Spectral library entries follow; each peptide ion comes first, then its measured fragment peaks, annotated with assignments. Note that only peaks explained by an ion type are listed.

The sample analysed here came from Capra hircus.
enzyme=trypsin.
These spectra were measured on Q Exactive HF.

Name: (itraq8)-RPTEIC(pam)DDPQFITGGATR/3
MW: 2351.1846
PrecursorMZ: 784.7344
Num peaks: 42
101.071 9 Imm-Q
112.087 6 Imm-R-17
158.093 5 y1-17
175.119 26 y1
198.124 9 internal PQ-28
216.097 5 internal TGG
226.119 37 internal PQ
259.141 19 y2-17
287.136 9 internal TGGA
290.080 5 internal C(pam)D
387.197 4 y4-17
394.730 48 b4^2
404.223 7 y4
405.107 12 internal C(pam)DD
451.274 15 b5^2
461.239 26 y5
461.319 19 b1
538.294 11 b6^2
545.273 7 y6-17
562.295 69 y6
595.808 33 b7^2
641.398 4 b3-18
644.316 17 b8-18^2
653.322 100 b8^2
658.351 4 y7-17
675.379 52 y7
701.851 6 b9^2
702.346 7 b9^2 iso1
760.458 11 a4
765.883 6 b10^2
771.418 9 b4-17
788.451 40 b4
822.448 60 y8
884.517 5 b5-17
901.533 16 b5
933.483 25 y9-17
950.505 20 y9
1030.542 7 y10-17
1047.561 72 y10
1162.584 6 y11
1190.598 16 b7
1305.640 50 b8
Assignment confidence: highly likely